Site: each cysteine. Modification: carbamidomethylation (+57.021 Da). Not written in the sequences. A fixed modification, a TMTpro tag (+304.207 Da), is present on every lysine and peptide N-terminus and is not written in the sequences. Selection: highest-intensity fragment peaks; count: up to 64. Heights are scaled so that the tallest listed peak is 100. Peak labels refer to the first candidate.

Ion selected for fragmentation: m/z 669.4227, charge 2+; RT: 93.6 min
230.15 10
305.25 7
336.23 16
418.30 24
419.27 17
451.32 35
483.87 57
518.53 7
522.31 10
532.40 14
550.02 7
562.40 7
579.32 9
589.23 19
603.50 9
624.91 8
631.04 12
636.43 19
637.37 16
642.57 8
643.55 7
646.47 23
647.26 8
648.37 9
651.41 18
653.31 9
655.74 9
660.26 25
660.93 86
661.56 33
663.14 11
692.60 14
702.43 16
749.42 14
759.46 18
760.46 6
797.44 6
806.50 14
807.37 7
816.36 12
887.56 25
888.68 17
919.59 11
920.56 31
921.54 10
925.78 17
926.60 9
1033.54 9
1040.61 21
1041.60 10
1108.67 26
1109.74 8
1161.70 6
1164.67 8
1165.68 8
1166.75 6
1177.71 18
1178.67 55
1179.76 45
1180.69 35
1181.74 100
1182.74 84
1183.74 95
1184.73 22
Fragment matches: 451.32 = y1 +K, 522.31 = y2 +A, 636.43 = y3 +N, 749.42 = y4 +I, 920.56 = y6 +GN, 418.30 = b1 +L, 589.23 = b3 +GN, 702.43 = b4 +I, 816.36 = b5 +N, 887.56 = b6 +A, 888.68 = b6 M+1, 921.54 = y6 M+1
Rank 1: LGNINAK
Confidence: 0.90
Molecular formula: C47[13C]14H106N12[15N]4O16
Intensity explained: 17%
Bonds covered: 5 of 6
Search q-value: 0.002
Protein match: KN motif and ankyrin repeat domain-containing protein 2 (KANK2, Q63ZY3)
Protein's organism: Homo sapiens
Measured neutral mass: 1336.831 Da

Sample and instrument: Species sampled: Homo sapiens. Conditions of this sample: strain: HEK293A; material: cells; extract: streptavidin pulldown of biotinylated proteins; multiplexed conditions: Galphaq(Q209L)-TurboID, Galphaq(wild type)-TurboID, TurboID-CaaX control. Protein digestion was performed with trypsin. For these measurements the instrument was Orbitrap Fusion and fragmentation was done by CID. Fragments were measured at unit resolution, so match them within 0.5 m/z.